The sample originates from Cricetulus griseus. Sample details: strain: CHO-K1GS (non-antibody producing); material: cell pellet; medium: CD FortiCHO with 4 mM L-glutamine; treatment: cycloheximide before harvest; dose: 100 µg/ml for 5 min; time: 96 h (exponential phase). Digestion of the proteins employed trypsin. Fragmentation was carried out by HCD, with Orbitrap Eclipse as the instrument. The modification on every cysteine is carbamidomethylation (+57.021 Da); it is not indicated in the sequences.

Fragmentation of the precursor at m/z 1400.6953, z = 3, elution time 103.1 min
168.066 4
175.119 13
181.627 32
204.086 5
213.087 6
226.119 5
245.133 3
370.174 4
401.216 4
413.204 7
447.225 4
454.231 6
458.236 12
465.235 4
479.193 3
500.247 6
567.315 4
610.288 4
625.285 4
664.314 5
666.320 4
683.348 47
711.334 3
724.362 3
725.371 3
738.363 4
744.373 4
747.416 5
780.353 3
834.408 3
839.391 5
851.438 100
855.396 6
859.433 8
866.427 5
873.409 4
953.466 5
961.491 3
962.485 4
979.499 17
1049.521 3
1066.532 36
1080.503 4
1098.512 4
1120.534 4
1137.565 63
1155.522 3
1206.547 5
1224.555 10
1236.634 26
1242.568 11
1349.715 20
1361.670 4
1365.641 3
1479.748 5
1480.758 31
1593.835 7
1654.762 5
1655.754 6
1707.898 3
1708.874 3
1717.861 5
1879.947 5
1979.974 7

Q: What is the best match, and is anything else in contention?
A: YTLSYTSGPQGSPLSDPDIQITGNNIMLVASQPAPQGPER 99%

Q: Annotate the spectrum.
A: 175.119 y(1), 401.216 y(3), 458.236 y(4), 683.348 y(6), 851.438 y(8), 979.499 y(9), 1066.532 y(10), 1137.565 y(11), 1236.634 y(12), 1349.715 y(13), 1480.758 y(14), 1593.835 y(15), 1707.898 y(16), 1979.974 y(19), 1479.748 y(28)^2, 465.235 b(4), 873.409 b(8), 1098.512 b(10), 1155.522 b(11), 1242.568 b(12), 1654.762 b(16), 666.320 y(6)-NH3, 834.408 y(8)-NH3, 961.491 y(9)-H2O, 962.485 y(9)-NH3, 1120.534 y(11)-NH3, 447.225 b(4)-H2O, 610.288 b(5)-H2O, 711.334 b(6)-H2O, 855.396 b(8)-H2O, 1080.503 b(10)-H2O, 1224.555 b(12)-H2O, 213.087 int DP, 226.119 int PQ, 245.133 int IM, 370.174 int SGPQ, 413.204 int PLSD, 454.231 int PDIQ, 567.315 int PDIQI, 625.285 int PLSDPD, 1655.754 b(16) 13C

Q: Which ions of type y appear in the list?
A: y1, y3, y4, y6, y8, y9, y10, y11, y12, y13, y14, y15, y16, y19 and y28.